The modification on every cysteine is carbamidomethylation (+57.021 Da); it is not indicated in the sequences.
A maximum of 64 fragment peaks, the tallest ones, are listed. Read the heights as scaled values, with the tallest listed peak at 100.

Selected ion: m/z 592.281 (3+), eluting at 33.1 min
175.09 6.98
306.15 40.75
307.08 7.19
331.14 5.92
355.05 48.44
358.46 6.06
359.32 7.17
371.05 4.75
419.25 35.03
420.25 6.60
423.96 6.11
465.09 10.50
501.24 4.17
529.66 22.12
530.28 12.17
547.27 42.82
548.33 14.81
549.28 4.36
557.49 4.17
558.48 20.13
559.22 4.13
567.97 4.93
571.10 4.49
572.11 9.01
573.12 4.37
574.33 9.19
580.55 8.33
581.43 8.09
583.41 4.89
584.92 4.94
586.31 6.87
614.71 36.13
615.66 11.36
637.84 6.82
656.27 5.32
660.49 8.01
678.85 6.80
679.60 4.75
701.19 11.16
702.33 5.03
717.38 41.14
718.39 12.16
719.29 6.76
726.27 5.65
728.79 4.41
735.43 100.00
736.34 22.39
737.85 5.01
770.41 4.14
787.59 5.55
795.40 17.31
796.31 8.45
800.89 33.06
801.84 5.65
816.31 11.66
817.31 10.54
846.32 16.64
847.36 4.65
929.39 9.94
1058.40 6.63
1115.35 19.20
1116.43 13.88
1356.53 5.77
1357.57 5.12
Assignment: NADEAAEDLEGLQIMR
Match confidence: almost certain, 99%
PTMs: none; Theoretical neutral mass: 1773.8203 Da; Explained intensity: 73%; Cleavages seen: 13 of 15; Source protein: Flavodoxin family protein (B2M23_09710, A0AAC9QUH4); Protein positions: 155-170
Matched peaks: y(1) at 175.09; y(2) at 306.15; y(6) 2+ at 359.32; y(3) at 419.25; y(3) isotope at 420.25; b(9) 2+ at 465.09; b(5) at 501.24; b(10) 2+ at 529.66; y(4) at 547.27; y(4) isotope at 548.33; b(11) 2+ at 558.48; b(6) at 572.11; b(6) isotope at 573.12; parent-H2O 3+ at 586.31; b(12) 2+ at 614.71; y(11) 2+ at 637.84; y(5) at 660.49; b(13) 2+ at 678.85; b(7) at 701.19; b(7) isotope at 702.33; y(6) at 717.38; y(6) isotope at 718.39; b(14)-H2O 2+ at 726.27; y(13)-H2O 2+ at 728.79; b(14) 2+ at 735.43; y(13) 2+ at 737.85; y(14) 2+ at 795.40; b(15) 2+ at 800.89; b(8) at 816.31; y(7) at 846.32; y(7) isotope at 847.36; b(9) at 929.39; b(10) at 1058.40; b(11) at 1115.35; b(11) isotope at 1116.43; b(13) at 1356.53; b(13) isotope at 1357.57

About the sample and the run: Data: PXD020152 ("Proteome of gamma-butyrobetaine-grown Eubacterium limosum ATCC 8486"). Derived from Eubacterium limosum. Experimental condition: strain: ATCC 8486; genome: CP019962.1; material: cells; treatment: gamma-butyrobetaine as growth substrate; dose: 50 mM; medium: defined anaerobic low salt medium. Cleavage enzyme: trypsin. The data come from Orbitrap Fusion. Fragment masses are of low resolution, good to about 0.5 m/z.